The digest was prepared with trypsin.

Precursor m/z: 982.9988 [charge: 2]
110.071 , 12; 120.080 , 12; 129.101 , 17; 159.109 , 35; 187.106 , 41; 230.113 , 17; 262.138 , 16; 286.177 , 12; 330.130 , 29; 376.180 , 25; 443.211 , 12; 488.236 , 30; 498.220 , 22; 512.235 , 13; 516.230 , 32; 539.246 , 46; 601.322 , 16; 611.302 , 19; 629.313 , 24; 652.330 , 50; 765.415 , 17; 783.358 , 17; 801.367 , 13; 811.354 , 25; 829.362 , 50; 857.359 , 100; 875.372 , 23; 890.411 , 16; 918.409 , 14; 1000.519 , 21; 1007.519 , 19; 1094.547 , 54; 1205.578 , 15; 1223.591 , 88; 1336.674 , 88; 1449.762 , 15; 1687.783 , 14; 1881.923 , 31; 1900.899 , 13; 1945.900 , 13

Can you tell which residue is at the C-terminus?
K, that is, lysine.

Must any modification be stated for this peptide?
No, nothing to report.

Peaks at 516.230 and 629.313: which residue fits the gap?
The match is leucine or isoleucine (L/I): gap 113.083, residue mass 113.084.

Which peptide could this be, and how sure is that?
SVVDDIIESNQILYNDK
Confidence: 99%
Other contenders: none found

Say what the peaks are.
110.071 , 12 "n/a"; 120.080 , 12 "n/a"; 129.101 , 17 "y1-H2O"; 159.109 , 35 "n/a"; 187.106 , 41 "b2"; 230.113 , 17 "n/a"; 262.138 , 16 "y2"; 286.177 , 12 "b3"; 330.130 , 29 "internal VDD"; 376.180 , 25 "y3"; 443.211 , 12 "internal VDDI"; 488.236 , 30 "a5"; 498.220 , 22 "b5-H2O"; 512.235 , 13 "n/a"; 516.230 , 32 "b5"; 539.246 , 46 "y4"; 601.322 , 16 "a6"; 611.302 , 19 "b6-H2O"; 629.313 , 24 "b6"; 652.330 , 50 "y5"; 765.415 , 17 "y6"; 783.358 , 17 "n/a"; 801.367 , 13 "n/a"; 811.354 , 25 "n/a"; 829.362 , 50 "n/a"; 857.359 , 100 "n/a"; 875.372 , 23 "n/a"; 890.411 , 16 "n/a"; 918.409 , 14 "n/a"; 1000.519 , 21 "n/a"; 1007.519 , 19 "y8"; 1094.547 , 54 "y9"; 1205.578 , 15 "y10-H2O"; 1223.591 , 88 "y10"; 1336.674 , 88 "y11"; 1449.762 , 15 "y12"; 1687.783 , 14 "n/a"; 1881.923 , 31 "n/a"; 1900.899 , 13 "n/a"; 1945.900 , 13 "n/a"

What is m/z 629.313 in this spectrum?
At m/z 629.313 the ion is b6, which denotes the first 6 residues (SVVDDI), charge 1+.

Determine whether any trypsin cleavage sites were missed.
No, none.

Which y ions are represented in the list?
y2, y3, y4, y5, y6, y8, y9, y10, y11 and y12.

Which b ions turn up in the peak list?
b2, b3, b5 and b6.